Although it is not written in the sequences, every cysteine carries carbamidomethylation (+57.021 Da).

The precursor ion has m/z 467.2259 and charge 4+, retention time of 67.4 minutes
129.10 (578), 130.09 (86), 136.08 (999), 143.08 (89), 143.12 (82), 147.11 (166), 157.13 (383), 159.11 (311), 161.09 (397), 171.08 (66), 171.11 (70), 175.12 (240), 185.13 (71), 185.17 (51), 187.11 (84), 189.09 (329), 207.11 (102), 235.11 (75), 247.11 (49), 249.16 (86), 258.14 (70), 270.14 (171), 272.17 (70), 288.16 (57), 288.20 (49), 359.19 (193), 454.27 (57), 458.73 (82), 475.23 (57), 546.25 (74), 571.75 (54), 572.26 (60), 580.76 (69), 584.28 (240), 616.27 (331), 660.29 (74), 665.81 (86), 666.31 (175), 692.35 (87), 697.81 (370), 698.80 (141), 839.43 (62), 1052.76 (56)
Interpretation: TSVAIYAEQDKNSM(ox)HR
Match confidence: confident
Calculated mass: 1864.8738 Da | Intensity explained: 72% | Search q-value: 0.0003 | Protein match: Pyruvate carboxylase 1 (pyc-1, O17732) | Protein positions: 57-72 | Neutral mass: 1864.874 Da | Residues the ladder does not order: T1-S2, E8-K11, S13-H15
Identified fragments: immonium Y 136.08, int. VA-CO 143.12, int. AI-CO 157.13, int. SV-CO 159.11, a2 161.09, b2-H2O 171.08, int. VA 171.11, y1 175.12, int. AI 185.13, int. SV 187.11, b2 189.09, int. YA-CO 207.11, int. YA 235.11, int. SVA 258.14, b3-H2O 270.14, b3 288.16, b4 359.19, b5-H2O 454.27, y4 546.25, y9-H2O²⁺ 571.75, y9²⁺ 580.76, y10-CH4SO²⁺ 584.28, y10²⁺ 616.27, y5 660.29, y11-CH4SO²⁺ 665.81, y11²⁺ 697.81

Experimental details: Origin (species): Caenorhabditis elegans. The sample: material: whole animals, neuronal proteins labelled by TurboID; genotype: pkc-1(nj3) loss of function; pan-neuronal TurboID; time: young adult; extract: streptavidin-enriched proteins, total peptides. enzyme=trypsin. Which instrument and fragmentation? Q Exactive HF and HCD.